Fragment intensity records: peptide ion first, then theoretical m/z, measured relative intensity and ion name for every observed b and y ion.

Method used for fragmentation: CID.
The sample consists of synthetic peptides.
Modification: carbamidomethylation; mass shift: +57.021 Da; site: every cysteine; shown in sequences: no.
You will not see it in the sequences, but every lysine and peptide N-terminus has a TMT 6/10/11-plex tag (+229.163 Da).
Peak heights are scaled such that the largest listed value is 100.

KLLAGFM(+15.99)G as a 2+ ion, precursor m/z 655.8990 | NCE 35
223.0747	6 [y2]
370.1431	3 [y3]
427.1646	3 [y4]
442.8203	61 [b4++]
471.3311	34 [b5++]
498.2017	6 [y5]
544.8652	100 [b6++]
587.4281	31 [b1]
611.2858	7 [y6]
618.3829	49 [b7++]
700.5121	14 [b2]
724.3698	4 [y7]
813.5963	28 [b3]
884.6334	24 [b4]
941.6548	14 [b5]
1088.7233	18 [b6]

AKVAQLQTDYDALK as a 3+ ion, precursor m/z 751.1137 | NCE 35
301.2073	1 [b1]
329.7362	2 [b2++]
376.2757	18 [y1]
379.2704	6 [b3++]
414.7890	12 [b4++]
478.8183	43 [b5++]
489.3598	16 [y2]
535.3604	16 [b6++]
560.3969	42 [y3]
591.8138	1 [y8++]
599.3896	60 [b7++]
649.9135	14 [b8++]
658.4652	5 [b2]
675.4238	25 [y4]
707.4269	100 [b9++]
757.5336	3 [b3]
788.9586	18 [b10++]
797.4379	2 [y12++]
828.5707	5 [b4]
838.4872	40 [y5]
846.4720	71 [b11++]
881.9906	31 [b12++]
938.5327	14 [b13++]
953.5141	17 [y6]
956.6293	9 [b5]
976.0668	3 [y13++]
1054.5618	24 [y7]
1069.7134	7 [b6]
1182.6204	6 [y8]
1197.7720	3 [b7]
1295.7045	4 [y9]

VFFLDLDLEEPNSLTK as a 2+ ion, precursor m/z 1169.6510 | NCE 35
329.2386	3 [b1]
376.2757	28 [y1]
476.3070	14 [b2]
477.3234	25 [y2]
590.4075	6 [y3]
623.3754	23 [b3]
630.3558	2 [y9++]
677.4395	8 [y4]
687.8693	3 [y10++]
736.4595	16 [b4]
744.4114	5 [y11++]
791.4824	2 [y5]
851.4865	94 [b5]
858.4669	3 [y13++]
888.5352	98 [y6]
964.5705	17 [b6]
1005.5353	2 [y15++]
1017.5778	29 [y7]
1079.5974	100 [b7]
1146.6204	45 [y8]
1192.6815	10 [b8]
1259.7045	88 [y9]
1321.7241	33 [b9]
1374.7314	21 [y10]
1450.7667	60 [b10]
1487.8154	65 [y11]
1547.8195	3 [b11]
1602.8424	22 [y12]
1661.8624	1 [b12]
1715.9265	9 [y13]
1748.8944	2 [b13]
1861.9785	6 [b14]
1862.9949	8 [y14]
1963.0261	11 [b15]

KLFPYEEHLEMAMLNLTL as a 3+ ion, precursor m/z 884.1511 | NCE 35
424.2939	11 [b3++]
573.3607	5 [y5]
618.8733	11 [b6++]
683.3946	5 [b7++]
751.9240	16 [b8++]
808.4661	37 [b9++]
847.5806	5 [b3]
872.9874	32 [b10++]
938.5076	42 [b11++]
974.0261	100 [b12++]
1039.5464	100 [b13++]
1096.0884	90 [b14++]
1153.1099	84 [b15++]
1209.6520	58 [b16++]

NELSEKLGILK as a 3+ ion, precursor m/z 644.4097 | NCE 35
188.6415	2 [y1++]
301.7256	5 [y3++]
330.2363	2 [y4++]
344.2131	12 [b1]
376.2757	55 [y1]
473.2557	97 [b2]
489.3598	60 [y2]
565.4073	92 [y6++]
580.3398	100 [b6++]
586.3398	23 [b3]
602.4438	29 [y3]
629.9286	37 [y7++]
636.8818	43 [b7++]
659.4653	61 [y4]
665.3926	57 [b8++]
673.3718	42 [b4]
721.9346	76 [b9++]
729.9866	70 [y9++]
772.5494	32 [y5]
778.4766	52 [b10++]
794.5079	41 [y10++]
802.4144	36 [b5]
1129.8073	10 [y6]
1159.6724	3 [b6]
1272.7563	2 [b7]
1345.8820	2 [y8]
1442.8619	3 [b9]
1555.9459	1 [b10]

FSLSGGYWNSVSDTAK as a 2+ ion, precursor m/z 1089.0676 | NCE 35
376.2757	26 [y1]
377.2386	17 [b1]
447.3128	15 [y2]
464.2707	24 [b2]
548.3605	100 [y3]
577.3547	26 [b3]
663.3875	14 [y4]
664.3867	31 [b4]
721.4082	15 [b5]
750.4195	56 [y5]
778.4297	34 [b6]
849.4879	20 [y6]
857.4359	1 [y14++]
936.5200	36 [y7]
941.4930	57 [b7]
1050.5629	42 [y8]
1127.5723	24 [b8]
1236.6422	46 [y9]
1241.6152	32 [b9]
1328.6472	21 [b10]
1399.7056	17 [y10]
1427.7157	25 [b11]
1456.7269	17 [y11]
1513.7484	30 [y12]
1514.7477	26 [b12]
1600.7805	32 [y13]
1629.7747	73 [b13]
1713.8645	6 [y14]
1730.8224	6 [b14]
1800.8966	15 [y15]
1801.8595	21 [b15]

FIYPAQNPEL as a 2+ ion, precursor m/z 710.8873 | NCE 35
261.1445	1 [y2]
358.1973	52 [y3]
377.2386	5 [b1]
472.2402	28 [y4]
490.3227	41 [b2]
600.2988	10 [y5]
653.3860	98 [b3]
671.3359	2 [y6]
750.4388	3 [b4]
768.3887	80 [y7]
821.4759	11 [b5]
931.4520	39 [y8]
949.5345	45 [b6]
1044.5360	3 [y9]
1063.5774	100 [b7]

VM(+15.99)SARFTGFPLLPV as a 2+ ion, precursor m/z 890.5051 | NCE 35
329.2386	1 [b1]
538.3599	2 [y5]
621.8287	3 [b9++]
670.3552	5 [b10++]
726.8972	34 [b11++]
783.4392	100 [b12++]
831.9656	5 [b13++]
843.4974	2 [y8]
1242.6503	6 [b9]
1452.7871	2 [b11]
1565.8711	6 [b12]

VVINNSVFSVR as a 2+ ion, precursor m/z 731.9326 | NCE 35
274.1874	2 [y2]
329.2386	55 [b1]
361.2194	4 [y3]
428.3070	56 [b2]
508.2878	7 [y4]
541.3911	27 [b3]
607.3562	6 [y5]
655.4340	18 [b4]
694.3882	11 [y6]
769.4769	12 [b5]
808.4312	14 [y7]
856.5090	23 [b6]
922.4741	46 [y8]
955.5774	29 [b7]
1035.5582	63 [y9]
1102.6458	18 [b8]
1134.6266	100 [y10]
1189.6779	10 [b9]
1288.7462	9 [b10]

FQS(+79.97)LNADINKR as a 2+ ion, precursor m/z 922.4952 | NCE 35
377.2386	12 [b1]
437.7690	1 [y5++]
473.2876	2 [y6++]
505.2972	20 [b2]
530.3090	1 [y7++]
532.3768	5 [y2]
586.8511	2 [y8++]
646.4198	12 [y3]
670.3503	4 [y9++]
672.2955	1 [b3]
734.3796	25 [y10++]
759.5038	100 [y4]
785.3796	1 [b4]
835.4394	9 [b10++]
899.4225	15 [b5]
945.5679	11 [y6]
970.4597	8 [b6]
1059.6108	12 [y7]
1085.4866	61 [b7]
1172.6949	28 [y8]
1198.5707	6 [b8]
1312.6136	4 [b9]
1339.6932	2 [y9]
1467.7518	1 [y10]
1669.8715	4 [b10]

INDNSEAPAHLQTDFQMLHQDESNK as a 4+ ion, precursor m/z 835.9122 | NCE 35
343.2543	10 [b1]
376.2757	21 [y1]
457.2972	5 [b2]
475.2430	8 [y6++]
490.3187	14 [y2]
543.7725	40 [y7++]
572.3242	29 [b3]
577.3507	36 [y3]
600.3145	8 [y8++]
639.8174	59 [b10++]
650.6457	5 [y14+++]
665.8348	9 [y9++]
686.3671	12 [b4]
688.3403	17 [y15+++]
696.3595	47 [b11++]
706.3933	32 [y4]
729.8641	10 [y10++]
734.0267	22 [y16+++]
757.7057	8 [y17+++]
760.3887	33 [b12++]
773.3991	18 [b5]
790.0566	82 [y18+++]
798.0566	21 [b19+++]
803.3983	92 [y11++]
810.9126	6 [b13++]
813.7357	100 [y19+++]
821.4202	74 [y5]
860.9117	23 [y12++]
868.4261	44 [b14++]
879.0851	44 [b21+++]
885.7606	18 [y21+++]
902.4417	67 [b6]
911.4356	49 [y13++]
922.0993	31 [b22+++]
923.7748	23 [y22+++]
941.9603	10 [b15++]
949.4788	60 [y6]
973.4788	71 [b7]
975.4648	54 [y14++]
989.1243	8 [b24+++]
1000.1315	18 [y24+++]
1005.9896	50 [b16++]
1032.0070	72 [y15++]
1070.5316	6 [b8]
1071.5098	42 [b17++]
1086.5377	32 [y7]
1100.5364	21 [y16++]
1128.0519	72 [b18++]
1136.0549	14 [y17++]
1141.5687	42 [b9]
1184.5813	24 [y18++]
1196.5813	5 [b19++]
1199.6218	12 [y8]
1220.0999	6 [y19++]
1278.6276	4 [b10]
1318.1240	1 [b21++]
1330.6622	3 [y9]
1391.7117	1 [b11]
1442.6721	3 [y23++]
1458.7208	3 [y10]